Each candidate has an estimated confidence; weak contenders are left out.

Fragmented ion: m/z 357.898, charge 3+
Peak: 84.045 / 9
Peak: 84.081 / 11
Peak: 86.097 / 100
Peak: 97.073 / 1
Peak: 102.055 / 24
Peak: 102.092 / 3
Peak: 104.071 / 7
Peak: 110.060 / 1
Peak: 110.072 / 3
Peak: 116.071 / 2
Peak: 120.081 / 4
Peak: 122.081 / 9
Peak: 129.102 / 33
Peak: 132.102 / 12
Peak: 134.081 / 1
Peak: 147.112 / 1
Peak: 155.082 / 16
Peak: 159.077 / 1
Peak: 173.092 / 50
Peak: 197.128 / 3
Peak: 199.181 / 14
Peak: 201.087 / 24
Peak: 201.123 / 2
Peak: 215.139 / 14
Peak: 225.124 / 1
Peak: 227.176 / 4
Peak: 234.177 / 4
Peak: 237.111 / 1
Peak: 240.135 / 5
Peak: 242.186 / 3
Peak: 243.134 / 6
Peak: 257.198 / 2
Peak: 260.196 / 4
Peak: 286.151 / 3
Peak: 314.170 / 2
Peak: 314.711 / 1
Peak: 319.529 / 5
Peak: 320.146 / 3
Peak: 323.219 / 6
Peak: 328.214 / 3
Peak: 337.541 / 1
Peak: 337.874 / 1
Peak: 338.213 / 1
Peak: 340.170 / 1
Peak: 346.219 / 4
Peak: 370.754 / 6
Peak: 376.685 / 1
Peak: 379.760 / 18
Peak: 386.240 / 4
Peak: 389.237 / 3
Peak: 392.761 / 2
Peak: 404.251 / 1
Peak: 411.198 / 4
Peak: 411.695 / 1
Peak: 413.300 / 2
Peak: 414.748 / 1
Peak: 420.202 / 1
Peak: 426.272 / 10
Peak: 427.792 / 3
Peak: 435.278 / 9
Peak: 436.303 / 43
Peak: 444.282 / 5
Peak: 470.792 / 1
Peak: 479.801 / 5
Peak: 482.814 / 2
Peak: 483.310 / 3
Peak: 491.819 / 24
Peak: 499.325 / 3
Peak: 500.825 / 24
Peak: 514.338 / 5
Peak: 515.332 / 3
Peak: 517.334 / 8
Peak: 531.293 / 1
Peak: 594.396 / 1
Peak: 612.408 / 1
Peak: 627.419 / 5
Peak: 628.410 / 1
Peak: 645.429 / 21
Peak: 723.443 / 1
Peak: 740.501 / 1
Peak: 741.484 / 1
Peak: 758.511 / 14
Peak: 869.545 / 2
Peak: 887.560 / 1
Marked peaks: 86.10 (L/I immonium) | 173.09 (a2) | 436.30 (y7²⁺) | 102.06 (E immonium) | 500.83 (y8²⁺) | 201.09 (b2) | 491.82 (y8-H2O²⁺) | 645.43 (y5) | 379.76 (y6²⁺) | 199.18 (internal LL-CO) | 215.14 (internal EL-CO) | 758.51 (y6) | 132.10 (y1) | 84.08 (K-NH3 immonium) | 84.05 (E-H2O immonium) | 517.33 (y4) | 370.75 (y6-H2O²⁺) | 243.13 (internal EL) | 323.22 (y5²⁺) | 627.42 (y5-H2O) | 514.34 (internal KKEK) | 260.20 (y2) | 227.18 (internal LL) | 386.24 (internal KKE) | 389.24 (y3) | 242.19 (y2-H2O) | 427.79 (y7-NH3²⁺) | 499.33 (y4-H2O) | 314.17 (b3) | 257.20 (internal KK) | 740.50 (y6-H2O) | 628.41 (y5-NH3) | 741.48 (y6-NH3) | 470.79 (b8²⁺) | 225.12 (internal EL-H2O)
Sequence: AELLKKEKI
Estimated confidence: 99%
Also possible: -
Mods: none; Molecular formula: C49H90N12O14; Calculated monoisotopic mass: 1070.6699 Da; Matched intensity: 72%; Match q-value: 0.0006; Organism: Homo sapiens; Measured neutral mass: 1070.672 Da; Residues whose order the peaks leave open: none

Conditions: Sampled organism(s): Homo sapiens. Sample details: strain: HMy2.C1R transfected with HLA-B*40:02; material: B lymphoblastoid cells; extract: HLA class I-bound peptides (W6/32 immunoaffinity, acid elution). Protease digestion: not performed. How were the spectra acquired? On Q Exactive, using HCD.